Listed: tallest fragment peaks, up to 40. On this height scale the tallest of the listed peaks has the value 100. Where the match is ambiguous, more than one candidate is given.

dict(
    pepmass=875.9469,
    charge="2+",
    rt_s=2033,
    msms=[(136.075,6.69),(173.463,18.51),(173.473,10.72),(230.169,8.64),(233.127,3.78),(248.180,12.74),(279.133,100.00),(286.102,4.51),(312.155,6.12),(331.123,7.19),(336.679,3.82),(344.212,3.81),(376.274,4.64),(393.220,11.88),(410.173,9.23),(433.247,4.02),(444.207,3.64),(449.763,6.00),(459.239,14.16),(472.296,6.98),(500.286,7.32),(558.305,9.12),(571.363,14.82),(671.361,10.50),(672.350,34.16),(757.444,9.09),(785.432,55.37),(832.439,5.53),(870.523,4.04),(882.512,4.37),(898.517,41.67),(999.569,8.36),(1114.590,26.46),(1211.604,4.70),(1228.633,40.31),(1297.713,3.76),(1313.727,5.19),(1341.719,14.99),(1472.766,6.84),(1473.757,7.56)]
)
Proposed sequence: [TMT6plex]-NDVNLLTDNIMPY
Probability: 99%
PTMs: a TMT 6/10/11-plex tag on the N-terminus | Calculated mass: 1749.8810 Da | Mass error: -1.0 ppm | Intensity explained: 75% | From protein: Nicotinate-nucleotide pyrophosphorylase [carboxylating] (CTHT_0014810, G0S1U1) | Organism: Chaetomium thermophilum | Specificity: one end was not made by the enzyme
Marked peaks: 279.133 = y2; 785.432 = b5; 898.517 = b6; 1228.633 = b9; 672.350 = b4; 1114.590 = b8; 1341.719 = b10; 459.239 = b2; 410.173 = y3; 558.305 = b3; 757.444 = a5; 230.169 = whole tag; 999.569 = b7; 1473.757 = b11 13C; 331.123 = TDN internal; 1472.766 = b11; 136.075 = imm Y; 1313.727 = a10; 1211.604 = b9-NH3; 870.523 = a6; 344.212 = b1; 444.207 = LTDN internal

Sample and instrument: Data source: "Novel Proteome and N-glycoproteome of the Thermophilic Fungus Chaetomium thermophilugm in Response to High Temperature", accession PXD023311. The sample was prepared from Thermochaetoides thermophila. Recorded for this sample: strain: CGMCC 3.17990; material: mycelium; medium: CCM medium; time: 3 days growth; temperature: 30, 50 and 55 °C mixed in one TMT set; fraction: 14. Cleaved with trypsin. Fragment spectra were generated by HCD and measured on Q Exactive Plus.